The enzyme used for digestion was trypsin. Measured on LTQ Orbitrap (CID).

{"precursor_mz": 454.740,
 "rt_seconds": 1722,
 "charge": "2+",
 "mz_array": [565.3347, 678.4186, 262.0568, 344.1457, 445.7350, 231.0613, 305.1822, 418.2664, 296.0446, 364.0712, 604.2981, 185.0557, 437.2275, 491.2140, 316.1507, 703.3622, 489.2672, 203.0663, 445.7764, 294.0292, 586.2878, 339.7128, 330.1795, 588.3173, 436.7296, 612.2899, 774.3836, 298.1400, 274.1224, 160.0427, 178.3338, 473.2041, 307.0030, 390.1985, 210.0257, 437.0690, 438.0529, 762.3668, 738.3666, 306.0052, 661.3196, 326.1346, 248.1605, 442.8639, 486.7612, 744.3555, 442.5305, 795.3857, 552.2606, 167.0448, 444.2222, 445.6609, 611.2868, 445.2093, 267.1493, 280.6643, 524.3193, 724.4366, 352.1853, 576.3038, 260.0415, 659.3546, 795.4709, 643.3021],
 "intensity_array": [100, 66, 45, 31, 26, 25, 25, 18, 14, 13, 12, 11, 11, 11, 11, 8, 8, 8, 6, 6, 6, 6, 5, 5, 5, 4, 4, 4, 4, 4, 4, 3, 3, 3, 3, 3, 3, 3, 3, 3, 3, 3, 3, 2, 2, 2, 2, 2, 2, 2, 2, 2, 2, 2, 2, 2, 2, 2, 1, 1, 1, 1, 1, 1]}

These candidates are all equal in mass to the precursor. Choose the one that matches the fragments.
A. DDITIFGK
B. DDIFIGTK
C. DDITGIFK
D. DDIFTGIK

B fits best. The counts of b and y ions that match are 6 for A, 12 for B, 6 for C and 8 for D.

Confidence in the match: near certain
Peak labels:
mz,ion
248.1605,y2
305.1822,y3
418.2664,y4
565.3347,y5
678.4186,y6
339.7128,y6 2+
231.0613,b2
344.1457,b3
491.2140,b4
604.2981,b5
661.3196,b6
762.3668,b7
326.1346,b3-H2O
473.2041,b4-H2O
586.2878,b5-H2O
744.3555,b7-H2O
203.0663,a2
316.1507,a3
576.3038,a5
445.7350,parent-H2O 2+
489.2672,DIFI internal